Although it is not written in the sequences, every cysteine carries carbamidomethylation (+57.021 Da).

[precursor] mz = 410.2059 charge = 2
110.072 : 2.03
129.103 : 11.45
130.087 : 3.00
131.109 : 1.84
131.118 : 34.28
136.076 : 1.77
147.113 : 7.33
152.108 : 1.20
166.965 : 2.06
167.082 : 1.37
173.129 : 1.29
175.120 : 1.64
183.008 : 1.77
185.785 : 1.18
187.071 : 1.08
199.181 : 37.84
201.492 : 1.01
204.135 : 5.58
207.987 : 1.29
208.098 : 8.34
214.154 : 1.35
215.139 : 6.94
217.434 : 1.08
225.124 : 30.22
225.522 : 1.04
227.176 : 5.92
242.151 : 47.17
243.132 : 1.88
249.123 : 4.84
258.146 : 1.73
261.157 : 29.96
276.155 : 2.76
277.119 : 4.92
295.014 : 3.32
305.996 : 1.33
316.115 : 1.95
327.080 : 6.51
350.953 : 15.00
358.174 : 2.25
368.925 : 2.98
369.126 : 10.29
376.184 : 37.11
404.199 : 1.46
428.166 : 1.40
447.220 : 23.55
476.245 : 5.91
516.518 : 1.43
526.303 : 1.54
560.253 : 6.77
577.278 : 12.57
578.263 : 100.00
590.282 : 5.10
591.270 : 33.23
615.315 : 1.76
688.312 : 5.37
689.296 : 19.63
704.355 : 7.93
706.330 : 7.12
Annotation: 147.113 [y1], 204.135 [y2], 261.157 [y3], 376.184 [y4], 447.220 [y5], 578.263 [y6], 242.151 [b2], 129.103 [y1-H2O], 130.087 [y1-NH3], 358.174 [y4-H2O], 689.296 [y7-NH3], 225.124 [b2-NH3], 214.154 [a2], 187.071 [AN(+0.98) internal]
Call: LQMAN(+0.98)GGK
ID confidence: firm, 99%
Alternative assignments: nothing close
Chemical formula: C33H58N10O12S
Precursor error: +2.0 ppm
Explained intensity: 55%
Protein: Disabled homolog 2-interacting protein (DAB2IP, Q5VWQ8)
Position in protein: 737-744
Organism: Homo sapiens
Observed mass: 818.397 Da
Residues whose order the peaks leave open: L1-Q2

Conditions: Taxon: Homo sapiens. The data were collected using HCD fragmentation.